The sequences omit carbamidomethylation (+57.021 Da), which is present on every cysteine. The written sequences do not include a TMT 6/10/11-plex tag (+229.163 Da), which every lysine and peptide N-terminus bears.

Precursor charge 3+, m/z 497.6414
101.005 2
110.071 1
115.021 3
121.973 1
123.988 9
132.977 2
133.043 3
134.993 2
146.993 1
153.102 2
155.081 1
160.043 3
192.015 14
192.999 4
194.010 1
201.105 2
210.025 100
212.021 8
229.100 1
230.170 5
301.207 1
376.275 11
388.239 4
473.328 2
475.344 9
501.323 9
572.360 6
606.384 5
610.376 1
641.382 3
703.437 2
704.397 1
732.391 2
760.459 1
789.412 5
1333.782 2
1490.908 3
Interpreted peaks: 376.275 = y1; 610.376 = y3; 301.207 = b1; 388.239 = a2; 1490.908 = parent; 230.170 = intact tag
Best hit: ADRVPISFK (prob. 0.90)
Elemental formula: C63[13C]8H117N15[15N]2O17 | Monoisotopic mass: 1489.9022 Da | Cleavages seen: 3 of 8 | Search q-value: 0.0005 | Protein: Trafficking protein particle complex subunit 11 (TRAPPC11, Q7Z392) | Neutral mass: 1489.902 Da

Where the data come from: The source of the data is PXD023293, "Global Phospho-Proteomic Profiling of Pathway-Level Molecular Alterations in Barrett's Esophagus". Biological source: Homo sapiens. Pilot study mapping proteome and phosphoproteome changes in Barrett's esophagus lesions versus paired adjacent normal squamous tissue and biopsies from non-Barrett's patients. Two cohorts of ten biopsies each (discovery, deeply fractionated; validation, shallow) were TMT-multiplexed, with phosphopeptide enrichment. Experimental condition: material: esophageal biopsy; multiplexed: Barrett's esophagus, paired adjacent normal and non-Barrett's control biopsies. Digestion of the proteins employed trypsin. Instrument for these spectra: Q Exactive HF-X. Fragment peaks have been charge-reduced to 1+ wherever their charge could be determined.